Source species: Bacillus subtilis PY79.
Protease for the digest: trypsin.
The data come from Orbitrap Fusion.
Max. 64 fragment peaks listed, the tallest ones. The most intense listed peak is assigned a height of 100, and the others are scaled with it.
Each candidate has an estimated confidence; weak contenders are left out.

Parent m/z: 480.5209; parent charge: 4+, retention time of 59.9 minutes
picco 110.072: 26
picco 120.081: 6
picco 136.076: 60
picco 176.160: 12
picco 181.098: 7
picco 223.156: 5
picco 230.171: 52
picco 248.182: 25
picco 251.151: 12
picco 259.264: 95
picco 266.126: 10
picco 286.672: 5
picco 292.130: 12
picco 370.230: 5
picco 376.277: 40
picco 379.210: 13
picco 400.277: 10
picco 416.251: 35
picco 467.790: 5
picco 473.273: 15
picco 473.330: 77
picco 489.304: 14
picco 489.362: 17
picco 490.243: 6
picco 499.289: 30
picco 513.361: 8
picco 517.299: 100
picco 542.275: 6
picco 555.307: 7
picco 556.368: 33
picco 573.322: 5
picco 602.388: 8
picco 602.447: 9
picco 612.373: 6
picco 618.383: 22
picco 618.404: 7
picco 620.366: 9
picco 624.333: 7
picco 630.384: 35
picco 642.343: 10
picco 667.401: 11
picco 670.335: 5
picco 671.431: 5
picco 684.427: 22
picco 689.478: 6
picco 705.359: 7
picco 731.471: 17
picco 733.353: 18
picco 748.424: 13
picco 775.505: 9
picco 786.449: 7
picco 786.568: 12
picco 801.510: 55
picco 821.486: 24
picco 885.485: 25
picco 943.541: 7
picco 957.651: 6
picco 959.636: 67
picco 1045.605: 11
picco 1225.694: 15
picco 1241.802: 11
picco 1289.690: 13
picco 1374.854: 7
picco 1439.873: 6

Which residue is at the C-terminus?
Lysine, i.e. K.

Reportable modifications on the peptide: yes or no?
Yes, namely a TMT 6/10/11-plex tag on the N-terminus, oxidation on M9 and a TMT 6/10/11-plex tag on K11.

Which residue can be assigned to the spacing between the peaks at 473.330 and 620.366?
gap=147.036; residue=methionine (M) with oxidation; residue mass=147.035

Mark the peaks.
110.072 H immonium; 136.076 Y immonium; 230.171 whole tag; 376.277 y1; 379.210 internal QLH; 416.251 b1; 473.330 y2; 489.304 a2; 499.289 b2-18; 517.299 b2; 542.275 internal YQLH; 555.307 y7-17(2+); 556.368 y3-64; 602.388 a3; 612.373 b3-18; 620.366 y3; 630.384 b3; 684.427 y4-64; 748.424 y4; 821.486 y5-64; 885.485 y5; 1225.694 y8-64; 1289.690 y8

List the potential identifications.
(tmt)-WTIYQLHQM(ox)PK(tmt) (99%)

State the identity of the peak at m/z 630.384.
m/z 630.384 is identified as b3, representing the first 3 residues (WTI), charge 1+.

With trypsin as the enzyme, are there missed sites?
None were missed.

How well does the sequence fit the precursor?
m/z calculated: 480.5208. Resulting error: +0.2 ppm.

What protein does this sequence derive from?
Uncharacterized protein YlbN (ylbN, O34445), residues 3 to 13.